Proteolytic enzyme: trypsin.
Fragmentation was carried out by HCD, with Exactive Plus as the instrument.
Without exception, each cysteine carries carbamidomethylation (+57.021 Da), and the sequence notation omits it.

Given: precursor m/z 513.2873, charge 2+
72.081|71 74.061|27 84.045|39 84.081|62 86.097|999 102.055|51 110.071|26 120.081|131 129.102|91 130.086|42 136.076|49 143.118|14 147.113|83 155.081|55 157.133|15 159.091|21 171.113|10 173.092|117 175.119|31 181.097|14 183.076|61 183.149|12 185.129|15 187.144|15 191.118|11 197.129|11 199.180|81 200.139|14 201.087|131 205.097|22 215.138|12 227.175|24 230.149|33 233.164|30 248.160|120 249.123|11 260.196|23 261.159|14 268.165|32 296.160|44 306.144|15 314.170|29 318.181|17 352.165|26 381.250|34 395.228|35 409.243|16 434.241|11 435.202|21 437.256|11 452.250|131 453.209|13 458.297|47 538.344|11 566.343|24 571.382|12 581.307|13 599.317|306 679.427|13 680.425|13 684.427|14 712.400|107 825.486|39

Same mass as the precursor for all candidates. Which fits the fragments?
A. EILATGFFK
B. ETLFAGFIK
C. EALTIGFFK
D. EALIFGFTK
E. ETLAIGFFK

Option D. Matching b and y ions: 2 for A, 3 for B, 5 for C, 9 for D and 1 for E.

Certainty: 0.99
Assigned peaks:
- immonium L/I, 86.097
- y5, 599.317
- immonium F, 120.081
- b2, 201.087
- y4, 452.250
- y2, 248.160
- a2, 173.092
- y6, 712.400
- y1-H2O, 129.102
- y1, 147.113
- LI-CO internal, 199.180
- immonium K-NH3, 84.081
- b2-H2O, 183.076
- a1, 102.055
- b3-H2O, 296.160
- y1-NH3, 130.086
- y7, 825.486
- immonium E-H2O, 84.045
- y3, 395.228
- y2-H2O, 230.149
- IF-CO internal, 233.164
- b3, 314.170
- immonium T, 74.061
- FGF internal, 352.165
- LI internal, 227.175
- FG internal, 205.097
- IFG internal, 318.181
- b4-H2O, 409.243
- AL internal, 185.129
- AL-CO internal, 157.133
- GFT internal, 306.144
- IF internal, 261.159
- y5-H2O, 581.307
- FGFT internal, 453.209
- y4-H2O, 434.241
- FT internal, 249.123
Another precursor seems to contribute: IQRPAIATLIPTLK (3+), giving y2 260.196, y4 458.297, b5 566.343, y5 571.382, b6 679.427